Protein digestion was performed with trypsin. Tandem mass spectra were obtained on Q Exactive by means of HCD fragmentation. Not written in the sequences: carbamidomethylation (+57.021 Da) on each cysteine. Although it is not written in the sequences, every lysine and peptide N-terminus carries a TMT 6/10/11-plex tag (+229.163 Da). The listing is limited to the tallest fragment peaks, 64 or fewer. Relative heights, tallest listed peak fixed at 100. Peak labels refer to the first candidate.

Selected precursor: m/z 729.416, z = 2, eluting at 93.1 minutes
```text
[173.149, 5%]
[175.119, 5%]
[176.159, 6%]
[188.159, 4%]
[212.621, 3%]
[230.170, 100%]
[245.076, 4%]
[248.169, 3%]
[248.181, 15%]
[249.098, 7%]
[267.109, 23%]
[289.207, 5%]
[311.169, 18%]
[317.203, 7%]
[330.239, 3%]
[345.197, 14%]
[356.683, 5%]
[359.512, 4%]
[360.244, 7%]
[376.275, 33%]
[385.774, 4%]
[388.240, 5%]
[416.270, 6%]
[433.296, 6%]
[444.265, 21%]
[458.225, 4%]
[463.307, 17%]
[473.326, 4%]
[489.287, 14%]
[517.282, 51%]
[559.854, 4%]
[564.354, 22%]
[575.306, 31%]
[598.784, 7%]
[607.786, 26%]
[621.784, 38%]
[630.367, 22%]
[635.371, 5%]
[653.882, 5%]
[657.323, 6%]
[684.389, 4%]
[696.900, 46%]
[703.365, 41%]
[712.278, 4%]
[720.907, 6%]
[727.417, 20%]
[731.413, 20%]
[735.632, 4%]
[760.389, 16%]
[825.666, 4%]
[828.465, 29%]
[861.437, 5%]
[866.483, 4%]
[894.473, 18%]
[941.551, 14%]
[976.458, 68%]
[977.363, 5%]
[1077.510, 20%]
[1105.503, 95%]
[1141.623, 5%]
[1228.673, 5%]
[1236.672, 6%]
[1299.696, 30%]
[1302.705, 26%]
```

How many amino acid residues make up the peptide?
Residue count: 9.

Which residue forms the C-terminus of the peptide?
Lysine, K.

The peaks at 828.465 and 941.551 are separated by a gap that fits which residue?
The two peaks differ by 113.086; this matches leucine or isoleucine (L/I), residue mass 113.084.

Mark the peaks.
376.275 = y1 +K, 463.307 = y2 +S, 564.354 = y3 +T, 727.417 = y4 +Y, 828.465 = y5 +T, 941.551 = y6 +I, 1141.623 = y8 +AE, 317.203 = b1 +S, 388.240 = b2 +A, 517.282 = b3 +E, 630.367 = b4 +I, 731.413 = b5 +T, 894.473 = b6 +Y, 289.207 = a1, 360.244 = a2, 489.287 = a3, 866.483 = a6, 720.907 = p-NH3 2+, 230.170 = intact tag

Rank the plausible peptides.
SAEITYTSK
Posterior probability: 99%

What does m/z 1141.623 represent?
Peak at m/z 1141.623, assigned y8: the last 8 residues (AEITYTSK), charge 1+.